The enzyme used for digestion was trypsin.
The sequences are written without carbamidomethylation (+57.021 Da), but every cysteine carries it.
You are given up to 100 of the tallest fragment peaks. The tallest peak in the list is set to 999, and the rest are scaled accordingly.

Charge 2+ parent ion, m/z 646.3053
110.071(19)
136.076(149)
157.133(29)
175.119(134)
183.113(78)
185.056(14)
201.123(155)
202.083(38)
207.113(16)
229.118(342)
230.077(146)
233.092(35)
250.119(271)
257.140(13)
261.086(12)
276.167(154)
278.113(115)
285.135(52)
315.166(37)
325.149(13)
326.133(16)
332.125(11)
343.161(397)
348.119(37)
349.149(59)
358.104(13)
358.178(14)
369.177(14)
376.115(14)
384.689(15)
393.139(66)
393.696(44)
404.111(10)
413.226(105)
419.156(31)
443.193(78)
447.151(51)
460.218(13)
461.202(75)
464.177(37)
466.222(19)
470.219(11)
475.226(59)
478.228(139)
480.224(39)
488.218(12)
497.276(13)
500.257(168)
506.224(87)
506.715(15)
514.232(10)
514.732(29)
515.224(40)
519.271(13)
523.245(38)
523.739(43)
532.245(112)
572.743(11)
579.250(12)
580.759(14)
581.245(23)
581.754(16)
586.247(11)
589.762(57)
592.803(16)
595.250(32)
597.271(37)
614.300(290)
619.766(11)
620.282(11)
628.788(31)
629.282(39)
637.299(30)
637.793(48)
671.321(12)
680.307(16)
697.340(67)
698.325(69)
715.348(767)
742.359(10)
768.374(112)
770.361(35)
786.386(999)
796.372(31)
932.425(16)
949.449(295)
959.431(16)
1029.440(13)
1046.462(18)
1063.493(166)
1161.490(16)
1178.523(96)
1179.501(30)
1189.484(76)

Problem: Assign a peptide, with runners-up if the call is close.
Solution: LDNYATNSHTR (confident)

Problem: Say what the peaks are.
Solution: 110.07 imm. H, 136.08 imm. Y, 175.12 y1+, 201.12 a2+, 202.08 internal NS, 229.12 b2+, 230.08 internal DN, 250.12 internal NY-CO, 276.17 y2+, 278.11 internal NY, 315.17 a3+, 325.15 b3-H2O+, 326.13 b3-NH3+, 343.16 b3+, 349.15 internal NYA, 358.18 y6++, 384.69 y7-H2O++, 393.14 internal DNY, 393.70 y7++, 413.23 y3+, 464.18 internal DNYA, 466.22 y8-H2O++, 475.23 y8++, 478.23 a4+, 488.22 b4-H2O+, 500.26 y4+, 506.22 b4+, 523.25 y9-H2O++, 523.74 y9-NH3++, 532.25 y9++, 580.76 y10-H2O++, 581.25 y10-NH3++, 589.76 y10++, 597.27 y5-NH3+, 614.30 y5+, 637.30 p-H2O++, 637.79 p-NH3++, 697.34 y6-H2O+, 698.33 y6-NH3+, 715.35 y6+, 768.37 y7-H2O+, 786.39 y7+, 932.43 y8-NH3+, 949.45 y8+, 1046.46 y9-NH3+, 1063.49 y9+, 1161.49 y10-NH3+, 1178.52 y10+